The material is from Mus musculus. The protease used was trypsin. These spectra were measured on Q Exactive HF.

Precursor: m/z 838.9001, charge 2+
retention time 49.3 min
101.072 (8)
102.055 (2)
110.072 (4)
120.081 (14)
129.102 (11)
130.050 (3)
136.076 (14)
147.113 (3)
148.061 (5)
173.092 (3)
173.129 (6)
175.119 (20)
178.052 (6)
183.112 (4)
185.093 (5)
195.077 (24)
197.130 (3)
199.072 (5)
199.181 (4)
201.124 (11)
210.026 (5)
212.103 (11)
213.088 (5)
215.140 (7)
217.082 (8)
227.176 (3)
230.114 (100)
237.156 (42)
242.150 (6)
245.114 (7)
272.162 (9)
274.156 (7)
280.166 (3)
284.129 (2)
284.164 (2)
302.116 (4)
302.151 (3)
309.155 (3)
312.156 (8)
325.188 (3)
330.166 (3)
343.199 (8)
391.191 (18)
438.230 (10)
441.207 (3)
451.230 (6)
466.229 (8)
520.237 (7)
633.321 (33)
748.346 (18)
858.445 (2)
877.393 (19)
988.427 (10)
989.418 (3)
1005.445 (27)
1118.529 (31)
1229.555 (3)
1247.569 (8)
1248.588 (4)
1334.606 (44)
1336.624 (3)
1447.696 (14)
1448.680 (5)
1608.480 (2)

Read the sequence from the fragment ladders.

A precursor at m/z 838.9001 with charge 2+ means a neutral mass of 1675.786 Da.

y ladder as read from the C-terminus, with water plus a proton (19.018) as the base:
y1 175.119: +156.101 = R
y3 391.191: +216.072 = perhaps D + T, or E + S (order unknown)
y4 520.237: +129.046 = E
y5 633.321: +113.084 = L/I
y6 748.346: +115.025 = D
y7 877.393: +129.047 = E
y8 1005.445: +128.052 = Q
y9 1118.529: +113.084 = L/I
y10 1247.569: +129.040 = E
y11 1334.606: +87.037 = S
y12 1447.696: +113.090 = L/I
From the end of the y ladder to the whole peptide (MH+): 229.10 = perhaps Q + T (order unknown)

b series, N-terminal residue first, counted from a proton (1.007):
b2 230.114: +229.107 = perhaps Q + T (order unknown)
b3 343.199: +113.085 = L/I

Result: <229.107>LSELQEDLE<216.072>R, incomplete where a mass is shown. L = Leu or Ile.

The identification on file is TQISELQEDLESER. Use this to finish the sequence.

TQ weighs 229.106, for the gap of 229.107.
SE weighs 216.075, for the gap of 216.072.
Total: 1675.790 Da calculated, 1675.786 Da from the precursor.

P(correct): 0.99
Ions assigned:
230.114  b2
1334.606  y11
633.321  y5
1118.529  y9
1005.445  y8
175.119  y1
877.393  y7
748.346  y6
391.191  y3
1447.696  y12
212.103  b2-H2O
201.124  int IS
988.427  y8-NH3
101.072  Q immonium
312.156  int ISE-H2O
217.082  int SE
1247.569  y10
343.199  b3
520.237  y4
242.150  int QI
173.129  int IS-CO
213.088  b2-NH3
199.072  int SE-H2O
183.112  int IS-H2O
1229.555  y10-H2O
330.166  int ISE
325.188  b3-H2O
102.055  E immonium